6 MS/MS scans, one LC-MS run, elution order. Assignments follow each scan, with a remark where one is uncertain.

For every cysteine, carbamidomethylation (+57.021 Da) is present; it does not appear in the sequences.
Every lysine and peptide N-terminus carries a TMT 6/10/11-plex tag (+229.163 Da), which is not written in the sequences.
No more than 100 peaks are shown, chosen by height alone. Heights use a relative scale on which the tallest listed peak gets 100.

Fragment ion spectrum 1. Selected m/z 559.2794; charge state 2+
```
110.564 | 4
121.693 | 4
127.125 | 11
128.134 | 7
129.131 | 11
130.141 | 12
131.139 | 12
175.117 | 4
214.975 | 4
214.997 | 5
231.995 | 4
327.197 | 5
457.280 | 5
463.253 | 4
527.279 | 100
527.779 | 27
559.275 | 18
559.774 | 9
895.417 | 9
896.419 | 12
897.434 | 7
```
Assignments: -
Potential peptides: unidentified

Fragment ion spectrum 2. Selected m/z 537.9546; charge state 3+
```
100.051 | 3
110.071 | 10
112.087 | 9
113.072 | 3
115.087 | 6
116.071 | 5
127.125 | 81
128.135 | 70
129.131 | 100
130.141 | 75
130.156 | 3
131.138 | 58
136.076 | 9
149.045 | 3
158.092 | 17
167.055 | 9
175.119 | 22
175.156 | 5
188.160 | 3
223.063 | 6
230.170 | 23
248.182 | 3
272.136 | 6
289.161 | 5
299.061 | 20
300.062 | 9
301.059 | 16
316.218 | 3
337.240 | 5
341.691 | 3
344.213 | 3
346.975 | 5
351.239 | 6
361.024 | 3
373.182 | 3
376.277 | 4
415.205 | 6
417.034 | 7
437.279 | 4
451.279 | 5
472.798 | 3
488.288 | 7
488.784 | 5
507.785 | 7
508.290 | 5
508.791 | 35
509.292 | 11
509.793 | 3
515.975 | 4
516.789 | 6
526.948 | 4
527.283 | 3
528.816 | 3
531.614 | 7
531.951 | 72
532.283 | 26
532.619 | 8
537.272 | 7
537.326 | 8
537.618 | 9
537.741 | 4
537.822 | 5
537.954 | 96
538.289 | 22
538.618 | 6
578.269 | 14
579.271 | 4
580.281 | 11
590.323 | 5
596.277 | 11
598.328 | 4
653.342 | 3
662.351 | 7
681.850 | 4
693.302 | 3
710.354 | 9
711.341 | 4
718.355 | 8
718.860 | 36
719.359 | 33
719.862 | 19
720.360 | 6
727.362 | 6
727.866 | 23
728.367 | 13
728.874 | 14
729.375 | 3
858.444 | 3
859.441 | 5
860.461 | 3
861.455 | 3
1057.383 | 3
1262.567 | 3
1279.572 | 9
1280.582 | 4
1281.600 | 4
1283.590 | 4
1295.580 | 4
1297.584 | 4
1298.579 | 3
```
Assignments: -
Potential peptides: unassigned

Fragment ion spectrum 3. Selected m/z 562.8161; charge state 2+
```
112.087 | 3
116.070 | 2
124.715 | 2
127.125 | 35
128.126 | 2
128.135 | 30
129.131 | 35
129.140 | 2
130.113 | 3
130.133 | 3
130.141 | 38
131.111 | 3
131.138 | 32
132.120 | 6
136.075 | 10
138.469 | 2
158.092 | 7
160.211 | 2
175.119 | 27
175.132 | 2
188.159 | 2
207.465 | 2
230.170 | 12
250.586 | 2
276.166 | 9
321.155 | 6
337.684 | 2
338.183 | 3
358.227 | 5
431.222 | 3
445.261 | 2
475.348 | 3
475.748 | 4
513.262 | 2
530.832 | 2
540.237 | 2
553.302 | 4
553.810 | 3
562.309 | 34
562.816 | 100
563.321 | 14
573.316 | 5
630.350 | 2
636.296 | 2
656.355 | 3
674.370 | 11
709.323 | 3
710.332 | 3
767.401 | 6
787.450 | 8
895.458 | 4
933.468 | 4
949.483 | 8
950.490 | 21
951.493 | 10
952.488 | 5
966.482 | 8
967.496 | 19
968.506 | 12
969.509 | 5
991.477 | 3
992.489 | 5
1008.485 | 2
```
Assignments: 175.119: y1 +R; 338.183: y2 +Y; 767.401: y6; 358.227: b1 +Q; 445.261: b2 +S; 573.316: b3 +Q; 674.370: b4 +T; 787.450: b5 +L; 158.092: y1-NH3; 321.155: y2-NH3; 656.355: b4-H2O; 562.816: precursor++; 112.087: Imm-R-NH3; 136.075: Imm-Y; 230.170: tag ion; 127.125: tag reporter; 128.126: tag reporter; 128.135: tag reporter; 129.131: tag reporter; 129.140: tag reporter; 130.133: tag reporter; 130.141: tag reporter; 131.138: tag reporter; 563.321: precursor++ isotope
Potential peptides: {"QSQTLYR": "90%"}
PTMs: only the fixed ones; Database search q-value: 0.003; Species: Gallus gallus

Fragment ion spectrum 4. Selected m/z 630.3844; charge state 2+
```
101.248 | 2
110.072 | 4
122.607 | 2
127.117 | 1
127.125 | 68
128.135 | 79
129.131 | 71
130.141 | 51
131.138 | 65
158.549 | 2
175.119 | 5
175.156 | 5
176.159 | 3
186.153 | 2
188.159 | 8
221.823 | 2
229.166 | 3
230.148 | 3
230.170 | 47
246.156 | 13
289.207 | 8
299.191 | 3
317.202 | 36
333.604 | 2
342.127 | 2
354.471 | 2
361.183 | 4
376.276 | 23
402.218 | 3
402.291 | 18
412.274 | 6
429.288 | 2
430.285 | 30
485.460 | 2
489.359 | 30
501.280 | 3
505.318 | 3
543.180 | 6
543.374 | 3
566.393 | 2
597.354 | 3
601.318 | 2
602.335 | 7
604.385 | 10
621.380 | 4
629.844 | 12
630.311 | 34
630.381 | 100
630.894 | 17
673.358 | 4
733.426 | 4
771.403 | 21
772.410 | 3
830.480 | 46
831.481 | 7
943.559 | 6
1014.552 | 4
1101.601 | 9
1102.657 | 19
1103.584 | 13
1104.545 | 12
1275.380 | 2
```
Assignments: 376.276: y1 +K; 489.359: y2 +I; 604.385: y3 +D; 733.426: y4 +E; 830.480: y5 +P; 943.559: y6 +I; 317.202: b1 +S; 430.285: b2 +I; 771.403: b5 +PED; 412.274: b2-H2O; 289.207: a1; 402.291: a2; 621.380: precursor-H2O++; 630.381: precursor++; 342.127: internal PED; 230.170: tag ion; 127.125: tag reporter; 128.135: tag reporter; 129.131: tag reporter; 130.141: tag reporter; 131.138: tag reporter; 772.410: b5 isotope; 831.481: y5 isotope
Potential peptides: {"SIPEDIK": "45%", "SIPEDLK": "45%"}
The sequence fits with Ile and with Leu.

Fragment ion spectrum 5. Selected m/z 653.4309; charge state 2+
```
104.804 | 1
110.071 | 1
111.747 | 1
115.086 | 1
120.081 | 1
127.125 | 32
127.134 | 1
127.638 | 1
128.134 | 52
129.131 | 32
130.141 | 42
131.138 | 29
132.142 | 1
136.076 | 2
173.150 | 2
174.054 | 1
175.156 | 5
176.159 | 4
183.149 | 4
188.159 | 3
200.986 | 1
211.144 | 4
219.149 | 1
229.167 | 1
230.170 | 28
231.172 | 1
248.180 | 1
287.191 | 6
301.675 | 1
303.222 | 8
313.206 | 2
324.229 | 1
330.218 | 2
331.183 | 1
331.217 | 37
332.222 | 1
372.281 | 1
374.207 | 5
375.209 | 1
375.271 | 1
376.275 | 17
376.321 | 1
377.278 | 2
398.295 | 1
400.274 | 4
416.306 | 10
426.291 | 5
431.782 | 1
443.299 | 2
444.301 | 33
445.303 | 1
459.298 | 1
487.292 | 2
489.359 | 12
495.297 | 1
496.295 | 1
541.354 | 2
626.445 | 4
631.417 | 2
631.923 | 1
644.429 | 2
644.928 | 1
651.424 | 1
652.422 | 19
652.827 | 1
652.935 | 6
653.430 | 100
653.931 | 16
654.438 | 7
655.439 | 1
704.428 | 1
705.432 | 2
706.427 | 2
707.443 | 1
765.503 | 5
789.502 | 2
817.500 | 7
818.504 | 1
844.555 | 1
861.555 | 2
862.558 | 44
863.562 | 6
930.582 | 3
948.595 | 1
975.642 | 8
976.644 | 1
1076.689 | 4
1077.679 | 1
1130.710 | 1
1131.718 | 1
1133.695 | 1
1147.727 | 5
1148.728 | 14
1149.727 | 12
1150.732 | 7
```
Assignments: 376.275: y1 +K; 489.359: y2 +L; 765.503: y4 +IY; 862.558: y5 +P; 431.782: y5++; 975.642: y6 +L; 331.217: b1 +T; 444.301: b2 +L; 541.354: b3 +P; 817.500: b5 +IY; 930.582: b6 +L; 426.291: b2-H2O; 303.222: a1; 416.306: a2; 789.502: a5; 644.429: precursor-H2O++; 653.430: precursor++; 183.149: internal LP-CO; 211.144: internal LP; 324.229: internal LPI; 374.207: internal PIY; 487.292: internal LPIY; 136.076: Imm-Y; 230.170: tag ion; 127.125: tag reporter; 127.134: tag reporter; 128.134: tag reporter; 129.131: tag reporter; 130.141: tag reporter; 131.138: tag reporter; 132.142: tag reporter isotope; 231.172: tag ion isotope; 332.222: b1 isotope; 375.209: internal PIY isotope; 377.278: y1 isotope; 445.303: b2 isotope; 644.928: precursor-H2O++ isotope; 653.931: precursor++ isotope; 654.438: precursor++ 2nd isotope; 818.504: b5 isotope; 863.562: y5 isotope; 976.644: y6 isotope
Potential peptides: {"TLPIYLK": "45%"}

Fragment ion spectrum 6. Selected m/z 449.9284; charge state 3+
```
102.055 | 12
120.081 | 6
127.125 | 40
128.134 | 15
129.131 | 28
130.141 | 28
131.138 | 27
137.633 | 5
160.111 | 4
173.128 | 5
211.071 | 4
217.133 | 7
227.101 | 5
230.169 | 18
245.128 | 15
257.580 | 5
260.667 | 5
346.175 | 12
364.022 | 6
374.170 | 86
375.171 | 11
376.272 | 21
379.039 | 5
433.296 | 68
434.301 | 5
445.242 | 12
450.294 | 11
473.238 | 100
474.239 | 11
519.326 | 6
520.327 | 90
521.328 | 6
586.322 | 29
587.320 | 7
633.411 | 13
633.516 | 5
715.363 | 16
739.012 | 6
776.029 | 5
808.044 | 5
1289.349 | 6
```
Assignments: 376.272: y1 +K; 433.296: y2 +G; 520.327: y3 +S; 260.667: y3++; 633.411: y4 +L; 586.322: b3 +VCP; 715.363: b4 +E; 227.101: internal PE; 102.055: Imm-E; 230.169: tag ion; 127.125: tag reporter; 128.134: tag reporter; 129.131: tag reporter; 130.141: tag reporter; 131.138: tag reporter; 434.301: y2 isotope; 521.328: y3 isotope; 587.320: b3 isotope
Potential peptides: {"VCPELSGK": "90%"}
PTMs: only the fixed ones; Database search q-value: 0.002

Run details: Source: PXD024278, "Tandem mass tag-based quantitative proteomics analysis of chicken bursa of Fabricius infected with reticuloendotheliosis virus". The sample was taken from Gallus gallus. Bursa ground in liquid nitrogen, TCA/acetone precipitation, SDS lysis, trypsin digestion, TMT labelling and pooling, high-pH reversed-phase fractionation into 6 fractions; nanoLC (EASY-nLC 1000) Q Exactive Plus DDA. Sample conditions: strain: specific-pathogen-free chicken; material: bursa of Fabricius; fraction: 8. Digestion protease: trypsin. The fragmentation method was HCD, and the measurements were made on Q Exactive Plus.